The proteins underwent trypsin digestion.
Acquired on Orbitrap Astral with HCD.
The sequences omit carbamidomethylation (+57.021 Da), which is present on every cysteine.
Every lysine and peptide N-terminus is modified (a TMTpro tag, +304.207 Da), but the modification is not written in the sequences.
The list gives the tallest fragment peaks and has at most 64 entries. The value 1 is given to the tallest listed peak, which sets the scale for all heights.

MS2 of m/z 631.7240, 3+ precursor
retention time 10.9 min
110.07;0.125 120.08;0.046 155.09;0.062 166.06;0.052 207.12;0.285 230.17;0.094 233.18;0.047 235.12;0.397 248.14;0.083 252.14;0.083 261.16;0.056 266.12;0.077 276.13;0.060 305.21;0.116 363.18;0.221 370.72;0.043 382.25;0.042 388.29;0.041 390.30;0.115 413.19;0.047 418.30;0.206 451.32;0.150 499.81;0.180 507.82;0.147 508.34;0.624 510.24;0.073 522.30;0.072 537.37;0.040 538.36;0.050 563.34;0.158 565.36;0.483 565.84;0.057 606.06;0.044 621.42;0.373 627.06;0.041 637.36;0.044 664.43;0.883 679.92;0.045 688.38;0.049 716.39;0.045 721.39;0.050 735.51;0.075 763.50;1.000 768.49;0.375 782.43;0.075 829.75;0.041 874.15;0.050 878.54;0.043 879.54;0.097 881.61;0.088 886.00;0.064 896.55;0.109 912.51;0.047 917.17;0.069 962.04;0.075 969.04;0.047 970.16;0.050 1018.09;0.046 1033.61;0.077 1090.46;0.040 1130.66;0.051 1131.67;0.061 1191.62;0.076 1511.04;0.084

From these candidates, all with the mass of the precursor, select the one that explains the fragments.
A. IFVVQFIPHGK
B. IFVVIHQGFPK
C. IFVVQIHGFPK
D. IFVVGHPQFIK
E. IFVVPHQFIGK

It is E, IFVVPHQFIGK. Matched b and y ions stand at 8 for A, 7 for B, 7 for C, 7 for D and 13 for E.

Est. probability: 0.99
Fragment assignments: 451.32 is y1, 508.34 is y2, 621.42 is y3, 768.49 is y4, 896.55 is y5, 1033.61 is y6, 1130.66 is y7, 565.84 is y7++, 418.30 is b1, 565.36 is b2, 664.43 is b3, 763.50 is b4, 563.34 is b7++, 390.30 is a1, 537.37 is a2, 735.51 is a4, 207.12 is PH-CO internal, 235.12 is PH internal, 248.14 is QF-CO internal, 261.16 is FI internal, 266.12 is HQ internal, 276.13 is QF internal, 363.18 is PHQ internal, 413.19 is HQF internal, 510.24 is PHQF internal, 110.07 is immonium H, 120.08 is immonium F, 305.21 is tag ion